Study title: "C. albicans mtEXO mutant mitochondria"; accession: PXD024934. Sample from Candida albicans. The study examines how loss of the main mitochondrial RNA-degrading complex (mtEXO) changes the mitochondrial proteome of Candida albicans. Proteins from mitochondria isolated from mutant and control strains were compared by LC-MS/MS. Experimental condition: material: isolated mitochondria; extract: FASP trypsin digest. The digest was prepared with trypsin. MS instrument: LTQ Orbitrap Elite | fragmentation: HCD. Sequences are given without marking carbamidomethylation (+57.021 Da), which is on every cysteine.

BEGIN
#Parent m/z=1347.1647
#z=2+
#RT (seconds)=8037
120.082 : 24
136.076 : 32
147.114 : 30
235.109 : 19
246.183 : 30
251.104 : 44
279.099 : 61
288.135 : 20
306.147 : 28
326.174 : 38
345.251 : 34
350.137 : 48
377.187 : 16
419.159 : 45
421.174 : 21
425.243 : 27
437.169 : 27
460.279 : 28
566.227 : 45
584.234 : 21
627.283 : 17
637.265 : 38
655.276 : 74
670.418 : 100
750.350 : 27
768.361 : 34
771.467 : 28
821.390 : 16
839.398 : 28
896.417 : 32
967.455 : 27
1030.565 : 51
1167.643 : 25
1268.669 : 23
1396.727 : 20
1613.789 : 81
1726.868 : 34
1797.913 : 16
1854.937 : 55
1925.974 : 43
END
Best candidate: DYASFALAGAIGCGATHGAMTPIDVVK
Confidence: 0.99
Not ruled out: n/a
Chemical formula: C118H185N31O37S2; Calculated mass: 2692.2989 Da; Intensity explained: 97%; Backbone bonds with an ion: 19 of 26; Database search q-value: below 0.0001; Species: Candida albicans
Ion assignments: 120.082 immonium F, 136.076 immonium Y, 147.114 y1, 235.109 int. YA, 246.183 y2, 251.104 a2, 279.099 b2, 288.135 int. ASF-H2O, 306.147 int. ASF, 326.174 int. PID, 345.251 y3, 350.137 b3, 377.187 int. ASFA, 419.159 b4-H2O, 425.243 int. PIDV, 437.169 b4, 460.279 y4, 566.227 b5-H2O, 584.234 b5, 627.283 a6, 637.265 b6-H2O, 655.276 b6, 670.418 y6, 750.350 b7-H2O, 768.361 b7, 771.467 y7, 821.390 b8-H2O, 839.398 b8, 896.417 b9, 967.455 b10, 1030.565 y10, 1268.669 y12, 1396.727 y14, 1613.789 y16, 1726.868 y17, 1797.913 y18, 1854.937 y19, 1925.974 y20